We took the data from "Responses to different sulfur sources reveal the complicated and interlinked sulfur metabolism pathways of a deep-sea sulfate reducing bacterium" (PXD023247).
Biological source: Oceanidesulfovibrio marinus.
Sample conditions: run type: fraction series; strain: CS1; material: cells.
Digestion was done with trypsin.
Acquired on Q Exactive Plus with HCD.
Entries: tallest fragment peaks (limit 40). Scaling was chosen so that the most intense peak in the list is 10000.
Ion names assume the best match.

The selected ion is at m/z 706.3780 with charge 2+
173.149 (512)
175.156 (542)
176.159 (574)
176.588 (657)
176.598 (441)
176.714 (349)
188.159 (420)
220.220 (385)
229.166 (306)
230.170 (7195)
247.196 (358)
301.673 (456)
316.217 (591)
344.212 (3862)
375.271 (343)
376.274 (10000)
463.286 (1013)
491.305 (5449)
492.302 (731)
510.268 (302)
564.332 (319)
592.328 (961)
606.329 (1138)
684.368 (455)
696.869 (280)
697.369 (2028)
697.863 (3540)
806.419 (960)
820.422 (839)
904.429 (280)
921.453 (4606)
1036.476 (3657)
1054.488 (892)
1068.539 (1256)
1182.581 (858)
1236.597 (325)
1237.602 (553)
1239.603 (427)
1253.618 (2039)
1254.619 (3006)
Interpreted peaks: 230.170 = cleaved tag | 316.217 = a1 | 344.212 = b1 | 376.274 = y1 | 463.286 = a2 | 491.305 = y2 | 564.332 = a3 | 592.328 = b3 | 606.329 = y3 | 697.369 = p-H2O++ | 697.863 = p-NH3++ | 806.419 = b5 | 820.422 = y5 | 904.429 = b6-NH3 | 921.453 = b6 | 1036.476 = b7 | 1068.539 = y7
Best match: [TMT6plex]-NFTDVDDK[TMT6plex]
ID confidence: 98%
Modified residues: a TMT 6/10/11-plex tag on the N-terminus and a TMT 6/10/11-plex tag on K8 | Molecular formula: C56[13C]8H100N12[15N]2O21 | Calculated mass: 1410.7397 Da | Error: +1.3 ppm | Share of listed intensity explained: 76% | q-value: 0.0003 | Protein match: Cysteine--tRNA ligase (cysS, A0ABX6NER0) | Residues: 65-72 | Measured neutral mass: 1410.741 Da